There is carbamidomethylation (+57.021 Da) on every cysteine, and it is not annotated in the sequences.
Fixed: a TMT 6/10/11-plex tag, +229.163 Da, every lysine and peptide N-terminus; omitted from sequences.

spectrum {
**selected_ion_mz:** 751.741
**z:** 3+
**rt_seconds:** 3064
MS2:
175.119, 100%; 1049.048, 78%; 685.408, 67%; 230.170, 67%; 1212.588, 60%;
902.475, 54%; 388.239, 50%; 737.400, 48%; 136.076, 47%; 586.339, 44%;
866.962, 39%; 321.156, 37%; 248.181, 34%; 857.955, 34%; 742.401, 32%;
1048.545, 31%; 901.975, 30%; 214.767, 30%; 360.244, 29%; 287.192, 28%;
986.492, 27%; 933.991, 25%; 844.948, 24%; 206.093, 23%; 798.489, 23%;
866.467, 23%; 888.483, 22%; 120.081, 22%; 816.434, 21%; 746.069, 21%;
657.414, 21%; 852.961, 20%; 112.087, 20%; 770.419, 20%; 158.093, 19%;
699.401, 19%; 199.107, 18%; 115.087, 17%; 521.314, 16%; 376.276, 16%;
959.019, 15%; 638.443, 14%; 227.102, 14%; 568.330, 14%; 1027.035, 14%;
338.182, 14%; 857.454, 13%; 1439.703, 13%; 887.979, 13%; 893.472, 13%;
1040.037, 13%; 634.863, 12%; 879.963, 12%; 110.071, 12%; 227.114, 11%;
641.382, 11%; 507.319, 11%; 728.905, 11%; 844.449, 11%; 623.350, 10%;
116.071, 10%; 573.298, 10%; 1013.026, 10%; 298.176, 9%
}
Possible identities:
1. GTPTVISRPESEFTAIYR (99%)
PTMs: only the fixed ones; Molecular formula: C98[13C]4H162N25[15N]O31; Neutral mass: 2252.201 Da; Order not shown by the fragments: P3-T4, S7-R8, P9-E10, S11-E12, T14-A15
Peak labels: 175.119: y(1)+, 685.408: b(5)+, 230.170: intact tag, 1212.588: y(10)+, 902.475: b(15)++ isotope, 388.239: b(2)+, 136.076: imm Y, 586.339: b(4)+, 321.156: y(2)-NH3+, 742.401: b(12)++, 901.975: b(15)++, 360.244: a(2)+, 287.192: b(1)+, 986.492: y(8)+, 798.489: b(6)+, 120.081: imm F, 746.069: precursor-NH3+++, 657.414: a(5)+, 112.087: imm R-NH3, 770.419: y(6)+, 158.093: y(1)-NH3+, 199.107: int. TP, 521.314: b(8)++, 227.102: int. PE, 568.330: b(4)-H2O+, 338.182: y(2)+, 857.454: b(14)-H2O++, 893.472: b(15)-NH3++, 623.350: y(5)+, 298.176: int. PTV

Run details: Digestion: trypsin.